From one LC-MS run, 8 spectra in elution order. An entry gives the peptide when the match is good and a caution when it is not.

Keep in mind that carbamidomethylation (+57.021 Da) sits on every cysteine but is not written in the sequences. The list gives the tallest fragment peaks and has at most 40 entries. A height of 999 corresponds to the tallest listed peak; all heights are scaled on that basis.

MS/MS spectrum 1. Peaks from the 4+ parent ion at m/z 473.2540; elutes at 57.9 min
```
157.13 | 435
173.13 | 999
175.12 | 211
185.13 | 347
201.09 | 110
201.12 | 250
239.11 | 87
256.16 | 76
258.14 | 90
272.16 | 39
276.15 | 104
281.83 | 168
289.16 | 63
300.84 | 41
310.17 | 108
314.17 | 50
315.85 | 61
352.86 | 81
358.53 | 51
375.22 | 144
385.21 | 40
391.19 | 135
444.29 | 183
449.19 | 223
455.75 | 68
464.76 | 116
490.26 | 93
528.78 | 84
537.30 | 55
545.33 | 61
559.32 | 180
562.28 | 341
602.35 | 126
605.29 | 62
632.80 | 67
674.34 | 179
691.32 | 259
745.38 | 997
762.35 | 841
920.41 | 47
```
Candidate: no confident match

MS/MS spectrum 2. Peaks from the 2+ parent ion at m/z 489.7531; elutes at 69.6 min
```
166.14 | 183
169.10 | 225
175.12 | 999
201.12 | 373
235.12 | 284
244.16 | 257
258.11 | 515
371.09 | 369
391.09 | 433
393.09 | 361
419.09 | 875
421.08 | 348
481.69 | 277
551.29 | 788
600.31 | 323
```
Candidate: AADAVSAFAR [tentative]
Identified fragments:
```
166.14 | 183 [n/a]
169.10 | 225 [n/a]
175.12 | 999 [y(1)]
201.12 | 373 [n/a]
235.12 | 284 [n/a]
244.16 | 257 [n/a]
258.11 | 515 [b(3)]
371.09 | 369 [n/a]
391.09 | 433 [n/a]
393.09 | 361 [n/a]
419.09 | 875 [n/a]
421.08 | 348 [n/a]
481.69 | 277 [n/a]
551.29 | 788 [y(5)]
600.31 | 323 [n/a]
```

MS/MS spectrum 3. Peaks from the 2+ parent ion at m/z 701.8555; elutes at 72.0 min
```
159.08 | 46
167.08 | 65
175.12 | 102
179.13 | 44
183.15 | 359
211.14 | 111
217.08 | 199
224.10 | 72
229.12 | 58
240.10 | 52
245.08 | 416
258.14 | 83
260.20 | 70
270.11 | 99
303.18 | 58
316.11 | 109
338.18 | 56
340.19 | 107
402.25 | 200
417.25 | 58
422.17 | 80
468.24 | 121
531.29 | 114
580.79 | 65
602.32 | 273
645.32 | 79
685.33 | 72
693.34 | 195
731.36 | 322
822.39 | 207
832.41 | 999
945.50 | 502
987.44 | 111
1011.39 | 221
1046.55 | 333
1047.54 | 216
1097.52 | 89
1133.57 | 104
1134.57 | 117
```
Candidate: VSAAEEREREAR [tentative]
Identified fragments:
```
159.08 | 46 [n/a]
167.08 | 65 [n/a]
175.12 | 102 [y(1)]
179.13 | 44 [n/a]
183.15 | 359 [n/a]
211.14 | 111 [n/a]
217.08 | 199 [n/a]
224.10 | 72 [n/a]
229.12 | 58 [n/a]
240.10 | 52 [n/a]
245.08 | 416 [n/a]
258.14 | 83 [b(3)]
260.20 | 70 [n/a]
270.11 | 99 [n/a]
303.18 | 58 [n/a]
316.11 | 109 [n/a]
338.18 | 56 [n/a]
340.19 | 107 [n/a]
402.25 | 200 [n/a]
417.25 | 58 [n/a]
422.17 | 80 [n/a]
468.24 | 121 [n/a]
531.29 | 114 [y(4)]
580.79 | 65 [n/a]
602.32 | 273 [n/a]
645.32 | 79 [n/a]
685.33 | 72 [n/a]
693.34 | 195 [prec-NH3^2+]
731.36 | 322 [n/a]
822.39 | 207 [n/a]
832.41 | 999 [n/a]
945.50 | 502 [y(7)]
987.44 | 111 [n/a]
1011.39 | 221 [n/a]
1046.55 | 333 [n/a]
1047.54 | 216 [n/a]
1097.52 | 89 [n/a]
1133.57 | 104 [n/a]
1134.57 | 117 [n/a]
```
Likely interfering peptide: DGPSTLTEAEVQR, charge 2, m/z 701.84; its peaks: b(3) 270.11, y(2) 303.18, y(3) 402.25, y(5) 602.32, y(6) 731.36, y(7) 832.41, y(9) 1046.55

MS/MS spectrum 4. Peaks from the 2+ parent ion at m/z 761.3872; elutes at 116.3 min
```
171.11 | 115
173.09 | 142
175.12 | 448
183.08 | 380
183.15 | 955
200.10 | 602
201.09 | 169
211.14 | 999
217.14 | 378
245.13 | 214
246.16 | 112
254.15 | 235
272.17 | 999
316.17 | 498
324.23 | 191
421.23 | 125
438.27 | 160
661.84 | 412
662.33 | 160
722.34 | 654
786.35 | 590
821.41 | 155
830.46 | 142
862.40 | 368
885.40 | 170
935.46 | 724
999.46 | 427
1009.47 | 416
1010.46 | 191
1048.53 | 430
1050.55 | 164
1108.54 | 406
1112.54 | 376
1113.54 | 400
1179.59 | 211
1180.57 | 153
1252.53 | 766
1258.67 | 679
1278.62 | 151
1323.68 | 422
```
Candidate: no peptide assigned

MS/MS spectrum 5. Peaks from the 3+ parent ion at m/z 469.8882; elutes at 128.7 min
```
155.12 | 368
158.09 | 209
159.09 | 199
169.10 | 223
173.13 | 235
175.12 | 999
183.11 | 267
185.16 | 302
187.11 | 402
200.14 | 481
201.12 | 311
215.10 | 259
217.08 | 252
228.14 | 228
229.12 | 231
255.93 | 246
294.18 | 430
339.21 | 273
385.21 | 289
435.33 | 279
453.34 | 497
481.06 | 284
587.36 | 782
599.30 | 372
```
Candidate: no peptide assigned

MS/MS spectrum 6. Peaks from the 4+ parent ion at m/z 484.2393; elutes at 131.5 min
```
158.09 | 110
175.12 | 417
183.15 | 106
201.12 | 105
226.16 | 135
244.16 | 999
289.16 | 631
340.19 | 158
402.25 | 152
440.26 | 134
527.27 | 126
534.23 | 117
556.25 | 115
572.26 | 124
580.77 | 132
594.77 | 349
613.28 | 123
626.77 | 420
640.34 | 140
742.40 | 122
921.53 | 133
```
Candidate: unidentified

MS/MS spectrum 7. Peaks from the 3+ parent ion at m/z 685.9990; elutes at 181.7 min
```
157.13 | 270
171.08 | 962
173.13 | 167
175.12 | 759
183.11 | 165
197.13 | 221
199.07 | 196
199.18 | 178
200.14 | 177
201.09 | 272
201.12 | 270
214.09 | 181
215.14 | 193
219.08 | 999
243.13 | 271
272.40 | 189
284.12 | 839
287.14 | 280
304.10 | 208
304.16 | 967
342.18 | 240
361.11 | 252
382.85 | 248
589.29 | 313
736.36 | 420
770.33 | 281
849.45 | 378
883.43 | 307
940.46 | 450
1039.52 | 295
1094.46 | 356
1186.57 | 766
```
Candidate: no reliable match

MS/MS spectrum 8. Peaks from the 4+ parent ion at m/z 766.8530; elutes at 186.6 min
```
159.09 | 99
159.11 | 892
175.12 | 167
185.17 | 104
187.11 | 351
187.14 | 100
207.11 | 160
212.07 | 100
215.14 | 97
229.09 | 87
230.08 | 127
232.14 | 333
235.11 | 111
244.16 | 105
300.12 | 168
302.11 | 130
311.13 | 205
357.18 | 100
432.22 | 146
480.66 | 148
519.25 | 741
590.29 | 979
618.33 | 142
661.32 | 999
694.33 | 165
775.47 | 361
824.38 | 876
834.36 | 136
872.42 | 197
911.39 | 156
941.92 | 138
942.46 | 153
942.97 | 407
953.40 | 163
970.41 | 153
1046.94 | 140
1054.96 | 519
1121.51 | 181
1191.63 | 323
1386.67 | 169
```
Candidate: unassigned

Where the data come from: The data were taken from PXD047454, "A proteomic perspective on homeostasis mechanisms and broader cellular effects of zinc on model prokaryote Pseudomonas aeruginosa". The origin of the sample is Pseudomonas aeruginosa PAO1. The sample: material: cells; medium: M9 minimal medium; time: 16 h (mid-log phase). Peptides were generated by digestion with trypsin. Instrument = Q Exactive.